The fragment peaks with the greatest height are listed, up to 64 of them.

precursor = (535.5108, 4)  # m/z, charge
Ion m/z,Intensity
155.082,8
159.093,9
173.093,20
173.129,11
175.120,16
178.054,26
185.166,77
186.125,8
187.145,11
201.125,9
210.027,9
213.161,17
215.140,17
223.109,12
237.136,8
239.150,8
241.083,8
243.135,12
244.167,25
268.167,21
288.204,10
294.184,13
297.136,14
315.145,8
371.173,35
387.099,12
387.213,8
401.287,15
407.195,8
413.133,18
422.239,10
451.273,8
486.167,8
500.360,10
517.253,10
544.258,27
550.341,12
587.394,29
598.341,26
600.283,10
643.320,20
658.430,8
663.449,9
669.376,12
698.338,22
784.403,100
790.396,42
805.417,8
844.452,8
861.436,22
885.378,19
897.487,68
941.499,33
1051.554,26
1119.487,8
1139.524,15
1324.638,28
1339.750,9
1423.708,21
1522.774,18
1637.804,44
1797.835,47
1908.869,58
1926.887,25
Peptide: VIEC[+57.0215]DVVK[+57.0215]DYAFVHMEK (prob. 85%)
Elemental formula: C95H147N23O29S2 | Precursor error: -1.7 ppm | Explained intensity: 36% | Protein: RNA-binding protein 14 (RBM14, Q96PK6) | Protein's organism: Homo sapiens
Annotation: 185.166 -> a(2), 213.161 -> b(2), 407.195 -> y(3), 544.258 -> y(4), 643.320 -> y(5), 790.396 -> y(6), 861.436 -> y(7), 1139.524 -> y(9), 1324.638 -> y(10), 1423.708 -> y(11), 1522.774 -> y(12), 1637.804 -> y(13), 1797.835 -> y(14), 1908.869 -> y(15)-H2O, 1926.887 -> y(15)

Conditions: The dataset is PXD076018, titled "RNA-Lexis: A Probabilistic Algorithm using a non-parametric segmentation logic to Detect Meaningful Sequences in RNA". The sample was prepared from Homo sapiens. Peptides were produced with trypsin as the protease. For these measurements the instrument was Orbitrap Exploris 480. Fragment peaks have been charge-reduced to 1+ wherever their charge could be determined.